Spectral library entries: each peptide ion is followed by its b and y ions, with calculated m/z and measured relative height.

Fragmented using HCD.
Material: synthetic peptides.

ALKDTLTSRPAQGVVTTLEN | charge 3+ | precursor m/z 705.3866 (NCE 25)
133.061  1.000 [y1]
185.128  0.020 [b2]
262.103  0.490 [y2]
313.223  0.010 [b3]
375.187  0.130 [y3]
428.250  0.040 [b4]
476.235  0.060 [y4]
493.785  0.040 [b9++]
529.298  0.020 [b5]
577.283  0.080 [y5]
577.830  0.020 [b11++]
641.859  0.050 [b12++]
642.382  0.050 [b6]
670.370  0.100 [b13++]
676.351  0.040 [y6]
686.365  0.030 [y13++]
719.904  0.520 [b14++]
743.430  0.030 [b7]
769.438  0.600 [b15++]
819.962  0.330 [b16++]
870.486  0.490 [b17++]
927.028  0.480 [b18++]
986.563  0.040 [b9]
991.549  0.670 [b19++]
1282.711  0.010 [b12]
1438.801  0.020 [b14]
1537.870  0.010 [b15]

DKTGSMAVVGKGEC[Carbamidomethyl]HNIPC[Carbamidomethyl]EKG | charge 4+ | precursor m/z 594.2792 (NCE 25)
173.092  0.091 [b3++]
244.129  0.182 [b2]
557.924  0.182 [b16+++]
590.260  1.000 [y5]
595.619  0.364 [b17+++]
677.313  0.273 [y19+++]
691.308  0.091 [b7]
710.996  0.636 [y20+++]
743.332  0.182 [y13++]
792.867  0.182 [y14++]

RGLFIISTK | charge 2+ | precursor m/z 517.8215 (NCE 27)
147.113  0.750 [y1]
248.160  0.750 [y2]
335.193  1.000 [y3]
587.366  0.750 [b5]
700.450  1.000 [b6]
787.482  0.750 [b7]
888.530  0.750 [b8]

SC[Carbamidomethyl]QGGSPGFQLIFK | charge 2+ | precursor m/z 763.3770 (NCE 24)
147.113  0.050 [y1]
248.070  0.310 [b2]
294.181  0.220 [y2]
376.129  0.120 [b3]
407.265  0.090 [y3]
433.150  0.080 [b4]
475.279  0.070 [y8++]
490.171  0.050 [b5]
520.349  0.070 [y4]
577.203  0.160 [b6]
639.846  0.250 [y12++]
648.408  0.070 [y5]
719.861  0.060 [y13++]
795.476  0.020 [y6]
852.498  0.050 [y7]
878.346  0.030 [b9]
949.551  1.000 [y8]
1006.405  0.020 [b10]
1036.583  0.150 [y9]
1093.604  0.170 [y10]
1119.489  0.040 [b11]
1150.625  0.510 [y11]
1232.573  0.080 [b12]
1278.684  0.190 [y12]
1379.641  0.020 [b13]

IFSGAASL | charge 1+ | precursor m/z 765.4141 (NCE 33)
132.102  0.051 [y1]
219.134  0.846 [y2]
261.160  1.000 [b2]
290.171  0.385 [y3]
348.192  0.308 [b3]
405.213  0.179 [b4]
418.230  0.103 [y5]
476.250  0.667 [b5]
505.262  0.308 [y6]
547.287  0.385 [b6]
634.320  0.231 [b7]
652.330  0.103 [y7]

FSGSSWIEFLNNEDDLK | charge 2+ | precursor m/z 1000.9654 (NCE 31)
147.113  0.160 [y1]
235.108  0.260 [b2]
260.197  0.250 [y2]
292.129  0.100 [b3]
375.224  0.160 [y3]
379.161  0.140 [b4]
466.193  0.070 [b5]
490.251  0.260 [y4]
619.293  0.230 [y5]
652.273  0.150 [b6]
733.336  0.340 [y6]
765.357  0.100 [b7]
847.379  0.770 [y7]
894.399  0.070 [b8]
960.463  0.590 [y8]
1041.468  0.040 [b9]
1107.532  0.690 [y9]
1236.574  1.000 [y10]
1349.658  0.530 [y11]
1535.738  0.130 [y12]
1622.770  0.060 [y13]

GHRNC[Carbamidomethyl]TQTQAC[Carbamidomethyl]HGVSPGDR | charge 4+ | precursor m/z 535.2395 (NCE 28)
175.119  0.200 [y1]
195.088  0.200 [b2]
233.119  0.150 [b4++]
313.135  0.200 [b5++]
363.659  0.400 [b6++]
412.704  0.300 [y8++]
427.688  0.650 [b7++]
444.220  0.400 [y4]
478.212  0.250 [b8++]
484.539  0.300 [b12+++]
492.719  0.150 [y9++]
503.546  0.750 [b13+++]
528.238  0.300 [y10++]
536.569  0.150 [b14+++]
577.760  0.200 [b10++]
592.267  0.350 [y11++]
630.321  0.350 [y6]
642.791  1.000 [y12++]
648.623  0.650 [y17+++]
655.280  0.150 [b18+++]
657.775  0.250 [b11++]
687.342  0.850 [y7]
706.820  0.250 [y13++]
726.310  0.150 [b6]
757.344  0.200 [y14++]
804.349  0.100 [b14++]

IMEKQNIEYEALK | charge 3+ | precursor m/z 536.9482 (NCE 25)
147.113  0.040 [y1]
245.132  0.120 [b2]
260.197  0.030 [y2]
312.174  0.020 [y5++]
331.234  0.040 [y3]
372.689  0.060 [b6++]
374.174  0.020 [b3]
429.231  0.050 [b7++]
433.237  0.020 [y7++]
460.277  0.040 [y4]
493.752  0.030 [b8++]
618.335  0.120 [y10++]
623.340  0.240 [y5]
630.328  0.020 [b5]
639.805  0.020 [b10++]
675.324  0.020 [b11++]
682.856  0.820 [y11++]
744.371  0.190 [b6]
748.377  1.000 [y12++]
752.383  0.450 [y6]
857.455  0.030 [b7]
865.467  0.040 [y7]
979.509  0.040 [y8]
1107.568  0.060 [y9]

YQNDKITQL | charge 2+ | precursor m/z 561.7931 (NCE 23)
132.102  0.130 [y1]
260.160  0.280 [y2]
292.129  1.000 [b2]
361.208  0.210 [y3]
406.172  0.060 [b3]
432.217  0.090 [b7++]
474.292  0.030 [y4]
480.261  0.180 [y8++]
496.246  0.630 [b8++]
521.199  0.080 [b4]
602.387  0.060 [y5]
649.294  0.080 [b5]
717.414  0.110 [y6]
762.378  0.260 [b6]
831.457  0.980 [y7]
863.426  0.330 [b7]
959.516  0.040 [y8]
991.484  0.140 [b8]

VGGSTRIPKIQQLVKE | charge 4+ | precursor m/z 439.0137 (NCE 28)
148.060  0.070 [y1]
157.097  0.020 [b2]
276.155  0.060 [y2]
375.224  0.010 [y3]
532.986  0.120 [y14+++]
551.993  1.000 [y15+++]
616.366  0.010 [y5]
633.370  0.010 [b12++]
676.425  0.020 [y11++]
689.912  0.090 [b13++]
744.425  0.010 [y6]

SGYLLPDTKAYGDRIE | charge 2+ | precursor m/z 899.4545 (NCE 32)
308.124  0.700 [b3]
417.246  0.090 [y3]
421.208  0.350 [b4]
526.772  0.040 [y9++]
534.292  0.060 [b5]
584.286  0.010 [y10++]
589.294  0.060 [y5]
632.812  0.290 [y11++]
689.354  0.100 [y12++]
745.896  0.020 [y13++]
752.357  0.080 [y6]
769.386  0.010 [b14++]
823.394  0.120 [y7]
827.428  0.010 [y14++]
951.489  0.050 [y8]
1052.537  0.170 [y9]
1167.564  0.050 [y10]
1264.617  1.000 [y11]
1377.701  0.100 [y12]
1490.785  0.020 [y13]

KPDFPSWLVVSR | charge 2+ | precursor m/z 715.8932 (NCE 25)
175.119  0.100 [y1]
226.155  0.540 [b2]
262.151  0.050 [y2]
341.182  0.430 [b3]
361.219  0.070 [y3]
460.288  0.040 [y4]
472.272  0.070 [y8++]
488.250  0.530 [b4]
535.787  0.020 [b9++]
545.806  0.110 [y9++]
573.372  0.070 [y5]
585.303  0.030 [b5]
651.846  0.700 [y11++]
672.335  0.020 [b6]
759.451  0.050 [y6]
846.483  0.090 [y7]
858.414  0.030 [b7]
943.536  1.000 [y8]
971.499  0.040 [b8]
1070.567  0.050 [b9]
1090.604  0.500 [y9]
1169.635  0.030 [b10]
1205.631  0.470 [y10]
1256.667  0.020 [b11]
1302.684  0.480 [y11]

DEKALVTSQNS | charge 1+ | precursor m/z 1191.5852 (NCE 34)
220.093  0.050 [y2]
245.077  0.090 [b2]
348.151  0.100 [y3]
373.172  0.290 [b3]
435.183  0.080 [y4]
444.209  0.980 [b4]
536.231  0.110 [y5]
557.293  1.000 [b5]
635.299  0.100 [y6]
656.361  0.890 [b6]
748.384  0.080 [y7]
757.409  0.210 [b7]
819.421  0.020 [y8]
844.441  0.120 [b8]
947.516  0.080 [y9]
972.500  0.090 [b9]
1076.558  0.060 [y10]
1086.543  0.090 [b10]

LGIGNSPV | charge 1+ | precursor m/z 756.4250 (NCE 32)
171.113  0.090 [b2]
215.139  1.000 [y2]
284.197  0.060 [b3]
302.171  0.280 [y3]
341.218  0.070 [b4]
416.214  0.020 [y4]
455.261  0.080 [b5]
473.235  0.030 [y5]
542.293  0.290 [b6]
586.320  0.060 [y6]
639.346  0.020 [b7]
643.341  0.030 [y7]